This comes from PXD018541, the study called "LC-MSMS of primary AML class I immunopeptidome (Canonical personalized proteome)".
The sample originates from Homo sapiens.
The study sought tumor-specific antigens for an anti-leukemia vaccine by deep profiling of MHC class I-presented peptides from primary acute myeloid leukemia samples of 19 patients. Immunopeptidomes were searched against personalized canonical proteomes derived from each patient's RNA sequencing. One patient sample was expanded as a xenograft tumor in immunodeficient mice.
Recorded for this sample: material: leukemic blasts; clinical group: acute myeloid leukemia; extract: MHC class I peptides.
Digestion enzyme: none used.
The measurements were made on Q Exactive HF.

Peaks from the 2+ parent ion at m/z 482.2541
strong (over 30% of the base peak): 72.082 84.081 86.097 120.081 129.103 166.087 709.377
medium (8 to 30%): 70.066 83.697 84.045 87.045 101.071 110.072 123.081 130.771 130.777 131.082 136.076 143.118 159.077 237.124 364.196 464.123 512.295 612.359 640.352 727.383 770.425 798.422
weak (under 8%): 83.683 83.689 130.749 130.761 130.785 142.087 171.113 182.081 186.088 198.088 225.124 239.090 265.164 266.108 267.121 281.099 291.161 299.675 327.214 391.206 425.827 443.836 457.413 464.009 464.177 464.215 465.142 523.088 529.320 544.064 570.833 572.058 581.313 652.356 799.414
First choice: AVRGQQSAF
ID confidence: 0.99
Mass error: +0.3 ppm | Intensity explained: 53% | Backbone bonds with an ion: 6 of 8 | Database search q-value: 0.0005 | Protein match: E3 ubiquitin-protein ligase RNF34 (RNF34, Q969K3) | Location: 24-32 | Species: Homo sapiens | Precursor neutral mass: 962.494 Da
Fragment matches: y1 166.087, Imm-F 120.081, Imm-V 72.082, b7-H2O 709.377, Imm-Q-NH3 84.045, Imm-Q 101.071, y2 237.124, b5 512.295, b8 798.422, internal-SA 159.077, b6 640.352, a8 770.425, b7 727.383, a2 143.118, b7^2 364.196, a6 612.359, internal-SA-CO 131.082, b3 327.214, internal-GQ 186.088, b2 171.113